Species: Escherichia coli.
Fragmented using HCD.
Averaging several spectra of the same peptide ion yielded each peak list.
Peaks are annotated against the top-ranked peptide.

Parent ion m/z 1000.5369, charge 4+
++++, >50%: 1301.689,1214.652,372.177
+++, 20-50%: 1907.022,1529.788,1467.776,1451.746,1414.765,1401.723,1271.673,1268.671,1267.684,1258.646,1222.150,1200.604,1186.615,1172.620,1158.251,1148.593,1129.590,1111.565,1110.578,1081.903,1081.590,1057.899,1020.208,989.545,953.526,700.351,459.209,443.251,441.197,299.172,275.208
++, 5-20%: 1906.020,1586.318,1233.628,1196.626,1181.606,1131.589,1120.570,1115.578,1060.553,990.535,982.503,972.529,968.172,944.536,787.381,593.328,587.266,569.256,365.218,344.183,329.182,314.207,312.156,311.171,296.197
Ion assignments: y_2 = 275.21; y_8 = 944.54; y_9 = 1081.59; y_10 = 1196.63; y_11 = 1267.68; y_13 = 1467.78; y_17 = 1906.02; y_17^2 = 953.53; y_19^2 = 1060.55; y_21^2 = 1172.62; y_22^2 = 1222.15; y_23^2 = 1271.67; y_26^2 = 1451.75; y_26^3 = 968.17; y_28^2 = 1529.79; y_28^3 = 1020.21; y_29^2 = 1586.32; y_29^3 = 1057.90; y_31^3 = 1110.58; y_32^3 = 1148.59; b_3 = 314.21; b_4 = 443.25; y_20-17^2 = 1120.57; b_3-18 = 296.20; b_12-17 = 1181.61; b_25-17^2 = 1301.69; internal DVP = 312.16; internal SALG = 329.18; internal DVPE = 441.20; y_11 isotope = 1268.67; y_17 isotope = 1907.02
Suggested sequence: LISELNSALGVTC(cam)VVVSHDVPEVLSIADHAWILADKK [99%]
PTMs: carbamidomethylation on C13
Calculated mass: 3998.1187 Da
Share of listed intensity explained: 52%
Residues whose order the peaks leave open: L1-S3, S7-A8, G10-V11, T12-V14, S17-H18, D19-V20, P21-L24, S25-I26, A30-D35